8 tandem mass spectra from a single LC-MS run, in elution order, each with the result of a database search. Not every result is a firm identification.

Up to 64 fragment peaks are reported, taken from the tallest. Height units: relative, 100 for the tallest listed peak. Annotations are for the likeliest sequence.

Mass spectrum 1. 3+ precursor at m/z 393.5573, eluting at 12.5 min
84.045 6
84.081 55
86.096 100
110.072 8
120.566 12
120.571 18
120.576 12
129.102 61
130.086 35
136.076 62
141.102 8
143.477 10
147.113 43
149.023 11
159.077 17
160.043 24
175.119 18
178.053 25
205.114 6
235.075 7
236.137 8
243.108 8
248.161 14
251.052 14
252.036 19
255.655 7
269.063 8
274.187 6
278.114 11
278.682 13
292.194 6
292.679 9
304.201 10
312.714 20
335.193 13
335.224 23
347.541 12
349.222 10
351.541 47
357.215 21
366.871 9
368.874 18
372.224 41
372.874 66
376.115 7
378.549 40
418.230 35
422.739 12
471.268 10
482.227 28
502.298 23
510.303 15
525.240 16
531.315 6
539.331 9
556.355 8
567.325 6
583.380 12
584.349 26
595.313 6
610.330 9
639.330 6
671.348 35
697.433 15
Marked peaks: 147.113 = y1+ +K, 248.161 = y2+ +T, 335.193 = y3+ +S, 482.227 = y4+ +M(ox), 595.313 = y5+ +I, 471.268 = b3+ +K(cam)RE, 236.137 = b3++, 584.349 = b4+ +L, 292.679 = b4++, 697.433 = b5+ +I, 349.222 = b5++, 422.739 = b6++ +M(ox), 129.102 = y1-H2O+, 130.086 = y1-NH3+, 418.230 = y4-CH4SO+, 531.315 = y5-CH4SO+, 567.325 = b4-NH3+, 556.355 = a4+, 372.224 = precursor-CH4SO+++, 84.045 = imm(E-H2O), 84.081 = imm(K-NH3), 86.096 = imm(L/I)
Rank 1: K(cam)RELIM(ox)STK, probability 45% / (cam)-KRELIM(ox)STK, probability 15% / KRE(cam)LIM(ox)STK, probability 15%
The peaks do not settle the modification site.
Observed mass: 1177.650 Da

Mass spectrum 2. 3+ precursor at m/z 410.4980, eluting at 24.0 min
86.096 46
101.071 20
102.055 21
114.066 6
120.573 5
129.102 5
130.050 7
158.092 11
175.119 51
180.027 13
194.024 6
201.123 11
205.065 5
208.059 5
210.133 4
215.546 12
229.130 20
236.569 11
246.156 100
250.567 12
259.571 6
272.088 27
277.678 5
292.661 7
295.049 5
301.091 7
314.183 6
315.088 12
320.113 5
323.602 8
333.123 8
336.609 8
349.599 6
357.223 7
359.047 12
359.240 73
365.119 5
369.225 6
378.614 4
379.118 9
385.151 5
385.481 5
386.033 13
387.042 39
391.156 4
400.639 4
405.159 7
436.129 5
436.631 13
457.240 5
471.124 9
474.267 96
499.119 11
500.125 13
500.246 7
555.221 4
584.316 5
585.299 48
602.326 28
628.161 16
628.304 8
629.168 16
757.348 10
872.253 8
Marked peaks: 175.119 = y1+ +R, 246.156 = y2+ +A, 359.240 = y3+ +I, 474.267 = y4+ +D, 602.326 = y5+ +Q, 205.065 = b2+ +M(ox)G, 333.123 = b3+ +Q, 628.161 = b5+ +LE(fe), 158.092 = y1-NH3+, 229.130 = y2-NH3+, 457.240 = y4-NH3+, 584.316 = y5-H2O+, 585.299 = y5-NH3+, 292.661 = y5-H2O++, 86.096 = imm(L/I), 101.071 = imm(Q)
Rank 1: M(ox)GQLEQDIAR, carrying an iron(III) ion in place of three protons (+52.911 Da) at an undetermined site, probability 90%
Protein match: Chromosome condensation protein dpy-27 (dpy-27, P48996) | Residues: 925-934 | Observed mass: 1228.472 Da

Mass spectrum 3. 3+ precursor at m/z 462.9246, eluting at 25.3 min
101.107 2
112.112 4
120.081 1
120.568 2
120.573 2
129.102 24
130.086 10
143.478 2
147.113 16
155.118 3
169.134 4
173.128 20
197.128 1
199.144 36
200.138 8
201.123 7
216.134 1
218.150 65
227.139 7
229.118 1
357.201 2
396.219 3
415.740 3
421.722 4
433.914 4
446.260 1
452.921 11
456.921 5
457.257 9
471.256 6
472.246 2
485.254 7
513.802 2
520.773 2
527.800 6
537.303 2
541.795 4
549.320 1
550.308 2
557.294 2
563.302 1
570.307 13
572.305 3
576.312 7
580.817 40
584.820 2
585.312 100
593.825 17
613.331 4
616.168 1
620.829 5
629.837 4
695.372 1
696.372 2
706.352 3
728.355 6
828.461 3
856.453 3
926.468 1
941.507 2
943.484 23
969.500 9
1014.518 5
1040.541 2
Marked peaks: 147.113 = y1+ +K, 218.150 = y2+ +A, 446.260 = y4+ +LD, 415.740 = y7++ +REV, 537.303 = y9++ +KD, 580.817 = y10++ +S, 227.139 = b2+ +(+26)-SL, 557.294 = b5+ +SKD, 357.201 = b6++ +R, 421.722 = b7++ +E, 941.507 = b8+ +V, 471.256 = b8++, 527.800 = b9++ +L, 585.312 = b10++ +D, 620.829 = b11++ +A, 129.102 = y1-H2O+, 130.086 = y1-NH3+, 200.138 = y2-H2O+, 201.123 = y2-NH3+, 572.305 = y10-NH3++, 696.372 = b6-NH3+, 576.312 = b10-H2O++, 199.144 = a2+, 456.921 = precursor-H2O+++, 216.134 = internal-SK, 229.118 = internal-EV, 101.107 = imm(K)
Rank 1: (+26)-SLSKDREVLDAK, probability 85%
Mods: an acetaldehyde adduct on the N-terminus | Calculated monoisotopic mass: 1385.7514 Da | Share of listed intensity explained: 67% | Protein match: Mitotic chromosome and X-chromosome-associated protein mix-1 (mix-1, Q09591) | Residues: 336-347 | Observed mass: 1385.752 Da

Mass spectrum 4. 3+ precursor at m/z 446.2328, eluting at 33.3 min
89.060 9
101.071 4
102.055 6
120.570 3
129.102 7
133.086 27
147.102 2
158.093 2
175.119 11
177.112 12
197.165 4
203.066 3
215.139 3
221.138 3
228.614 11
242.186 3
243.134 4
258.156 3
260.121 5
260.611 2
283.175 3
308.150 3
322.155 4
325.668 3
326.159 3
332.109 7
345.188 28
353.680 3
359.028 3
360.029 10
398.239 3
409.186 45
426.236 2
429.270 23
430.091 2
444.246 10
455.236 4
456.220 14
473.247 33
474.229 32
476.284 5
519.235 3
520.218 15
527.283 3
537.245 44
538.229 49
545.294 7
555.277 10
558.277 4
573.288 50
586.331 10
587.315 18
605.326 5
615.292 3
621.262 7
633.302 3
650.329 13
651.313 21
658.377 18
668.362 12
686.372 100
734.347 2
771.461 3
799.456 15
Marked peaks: 175.119 = y1+ +R, 322.155 = y2+ +M(ox), 409.186 = y3+ +S, 537.245 = y4+ +Q, 650.329 = y5+ +L, 325.668 = y5++, 242.186 = b2+ +KL, 444.246 = b4+ +SD, 573.288 = b5+ +E, 686.372 = b6+ +L, 799.456 = b7+ +L, 158.093 = y1-NH3+, 258.156 = y2-CH4SO+, 345.188 = y3-CH4SO+, 473.247 = y4-CH4SO+, 519.235 = y4-H2O+, 520.218 = y4-NH3+, 260.121 = y4-H2O++, 260.611 = y4-NH3++, 586.331 = y5-CH4SO+, 633.302 = y5-NH3+, 426.236 = b4-H2O+, 555.277 = b5-H2O+, 668.362 = b6-H2O+, 545.294 = a5+, 658.377 = a6+, 771.461 = a7+, 203.066 = internal-SD, 215.139 = internal-EL-CO, 243.134 = internal-EL, 332.109 = internal-SDE, 101.071 = imm(Q), 102.055 = imm(E)
Rank 1: KLSDELLQSM(ox)R as its M+1 isotope, probability 85%
Mods: oxidation on M10 | Calculated monoisotopic mass: 1334.6864 Da | Share of listed intensity explained: 62% | Protein match: Chromosome condensation protein dpy-27 (dpy-27, P48996) | Residues: 493-503 | Observed mass: 1335.677 Da (M+1 peak)

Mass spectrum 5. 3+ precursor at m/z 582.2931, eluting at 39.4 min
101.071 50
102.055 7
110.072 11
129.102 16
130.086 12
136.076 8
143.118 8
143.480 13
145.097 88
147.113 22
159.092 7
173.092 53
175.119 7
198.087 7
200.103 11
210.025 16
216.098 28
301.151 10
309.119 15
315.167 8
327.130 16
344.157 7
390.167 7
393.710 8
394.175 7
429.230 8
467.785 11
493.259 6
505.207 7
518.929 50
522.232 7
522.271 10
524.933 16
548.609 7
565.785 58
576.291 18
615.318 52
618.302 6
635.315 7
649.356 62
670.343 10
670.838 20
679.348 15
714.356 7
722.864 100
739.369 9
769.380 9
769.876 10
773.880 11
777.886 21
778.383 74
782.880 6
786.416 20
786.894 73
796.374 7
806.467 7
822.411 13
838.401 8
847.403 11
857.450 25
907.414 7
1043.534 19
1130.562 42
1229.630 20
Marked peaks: 147.113 = y1+ +K, 649.356 = y5+, 786.416 = y6+ +H, 393.710 = y6++, 857.450 = y7+ +A, 429.230 = y7++, 1043.534 = y8+ +W, 522.271 = y8++, 1130.562 = y9+ +S, 565.785 = y9++, 1229.630 = y10+ +V, 679.348 = y11++ +Q, 722.864 = y12++ +S, 786.894 = y13++ +Q, 524.933 = y13+++, 822.411 = y14++ +A, 548.609 = y14+++, 173.092 = b2+ +TA, 301.151 = b3+ +Q, 129.102 = y1-H2O+, 130.086 = y1-NH3+, 670.343 = y11-H2O++, 670.838 = y11-NH3++, 714.356 = y12-NH3++, 777.886 = y13-H2O++, 778.383 = y13-NH3++, 145.097 = a2+, 576.291 = precursor-H2O+++, 198.087 = internal-QS-H2O, 200.103 = internal-AQ, 216.098 = internal-QS, 315.167 = internal-SQV, 344.157 = internal-QSQ, 390.167 = internal-PEY, 101.071 = imm(Q), 102.055 = imm(E), 110.072 = imm(H), 136.076 = imm(Y), 159.092 = imm(W)
Rank 1: TAQSQVSWAHPEYIK, probability 99%
Mods: none | Calculated monoisotopic mass: 1743.8580 Da | Share of listed intensity explained: 76% | Protein match: Zinc finger protein sdc-3 (sdc-3, P34706) | Residues: 1965-1979 | Observed mass: 1743.857 Da | Cleavage: one end was not made by the enzyme

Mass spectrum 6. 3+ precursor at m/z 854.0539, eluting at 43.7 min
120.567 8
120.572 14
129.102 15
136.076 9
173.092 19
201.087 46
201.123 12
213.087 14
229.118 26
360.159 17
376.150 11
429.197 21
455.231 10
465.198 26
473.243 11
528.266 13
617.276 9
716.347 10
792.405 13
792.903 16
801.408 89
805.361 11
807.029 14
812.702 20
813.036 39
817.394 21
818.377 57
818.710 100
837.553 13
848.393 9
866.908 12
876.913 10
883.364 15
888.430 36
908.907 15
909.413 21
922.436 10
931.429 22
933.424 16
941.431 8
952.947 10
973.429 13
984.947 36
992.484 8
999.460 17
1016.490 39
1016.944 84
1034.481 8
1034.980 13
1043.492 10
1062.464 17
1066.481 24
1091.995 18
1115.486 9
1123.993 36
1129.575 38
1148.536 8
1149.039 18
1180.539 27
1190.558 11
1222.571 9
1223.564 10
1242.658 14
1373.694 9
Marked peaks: 883.364 = y7+, 908.907 = y15++, 973.429 = y16++ +E, 1016.944 = y17++ +S, 1066.481 = y18++ +V, 1123.993 = y19++ +D, 1180.539 = y20++ +L, 201.087 = b2+ +AE, 429.197 = b4+ +LD, 528.266 = b5+ +V, 129.102 = y1-H2O+, 876.913 = y15-CH4SO++, 941.431 = y16-CH4SO++, 984.947 = y17-CH4SO++, 1034.481 = y18-CH4SO++, 1091.995 = y19-CH4SO++, 1115.486 = y19-NH3++, 1148.536 = y20-CH4SO++, 173.092 = a2+, 909.413 = y15++ isotope, 1034.980 = y18-CH4SO++ isotope, 1149.039 = y20-CH4SO++ isotope
Rank 1: AELDVSESELKDM(ox)TIM(diox)MEQGQK, probability 40%
Observed mass: 2559.140 Da

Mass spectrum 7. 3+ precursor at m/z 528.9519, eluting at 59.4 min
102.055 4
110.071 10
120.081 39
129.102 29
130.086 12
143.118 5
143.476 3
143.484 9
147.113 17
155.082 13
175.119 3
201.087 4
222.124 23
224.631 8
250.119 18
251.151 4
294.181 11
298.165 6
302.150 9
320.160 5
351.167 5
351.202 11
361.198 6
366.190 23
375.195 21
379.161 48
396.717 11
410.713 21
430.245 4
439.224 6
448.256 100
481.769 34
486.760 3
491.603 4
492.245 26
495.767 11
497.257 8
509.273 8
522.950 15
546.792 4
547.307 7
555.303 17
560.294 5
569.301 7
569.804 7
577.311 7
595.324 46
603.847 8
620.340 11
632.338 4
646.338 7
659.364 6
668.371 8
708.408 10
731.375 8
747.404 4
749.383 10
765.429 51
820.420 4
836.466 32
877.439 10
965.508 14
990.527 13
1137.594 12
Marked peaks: none
Rank 1: no reliable match
Observed mass: 1583.834 Da

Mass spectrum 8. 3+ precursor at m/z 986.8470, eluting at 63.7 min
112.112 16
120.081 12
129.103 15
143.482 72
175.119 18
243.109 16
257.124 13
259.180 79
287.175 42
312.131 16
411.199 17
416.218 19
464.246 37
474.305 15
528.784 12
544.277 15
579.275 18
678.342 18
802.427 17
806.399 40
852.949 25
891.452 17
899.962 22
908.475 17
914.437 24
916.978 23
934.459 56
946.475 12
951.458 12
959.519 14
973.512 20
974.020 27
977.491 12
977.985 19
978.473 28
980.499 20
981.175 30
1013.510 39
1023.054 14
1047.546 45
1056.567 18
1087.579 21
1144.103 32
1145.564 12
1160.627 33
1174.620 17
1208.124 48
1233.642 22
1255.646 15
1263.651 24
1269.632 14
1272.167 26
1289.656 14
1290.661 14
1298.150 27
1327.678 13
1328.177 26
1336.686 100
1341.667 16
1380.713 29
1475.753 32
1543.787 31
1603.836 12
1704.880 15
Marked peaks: 175.119 = y1+ +R, 464.246 = y4+ +TST, 579.275 = y5+ +D, 678.342 = y6+ +V, 806.399 = y7+ +Q, 934.459 = y8+ +Q, 1047.546 = y9+ +L, 1160.627 = y10+ +L, 1475.753 = y12+ +WE, 1603.836 = y13+ +K, 802.427 = y13++, 1704.880 = y14+ +T, 852.949 = y14++, 916.978 = y15++ +Q, 973.512 = y16++ +L, 1023.054 = y17++ +V, 1144.103 = y19++ +NQ, 1208.124 = y20++ +Q, 1272.167 = y21++ +Q, 1336.686 = y22++ +E, 287.175 = b2+ +(+26)-FL, 416.218 = b3+ +E, 544.277 = b4+ +Q, 914.437 = b7+ +QNQ, 1013.510 = b8+ +V, 899.962 = b14++, 1263.651 = y21-NH3++, 1327.678 = y22-H2O++, 1328.177 = y22-NH3++, 891.452 = b14-NH3++, 259.180 = a2+, 981.175 = precursor-NH3+++, 243.109 = internal-QN, 257.124 = internal-QQ, 120.081 = imm(F), 974.020 = y16++ isotope
Rank 1: (+26)-FLEQQNQVLQTKWELLQQVDTSTR, probability 75%
Observed mass: 2957.519 Da

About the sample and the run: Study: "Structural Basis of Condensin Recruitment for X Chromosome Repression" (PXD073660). Source organism: Caenorhabditis elegans. Recombinant proteins cross-linked with 0.5 mM BS3, cross-linked bands excised from SDS-PAGE, in-gel trypsin digest; Vanquish Neo with 50 cm µPAC Neo column, 60 min gradient; Orbitrap Ascend DDA, stepped HCD. Recorded for this sample: treatment: BS3 cross-linking; dose: 0.5 mM BS3; extract: in-gel trypsin digest of cross-linked bands. Digestion protease: trypsin. MS/MS acquired on Orbitrap Ascend.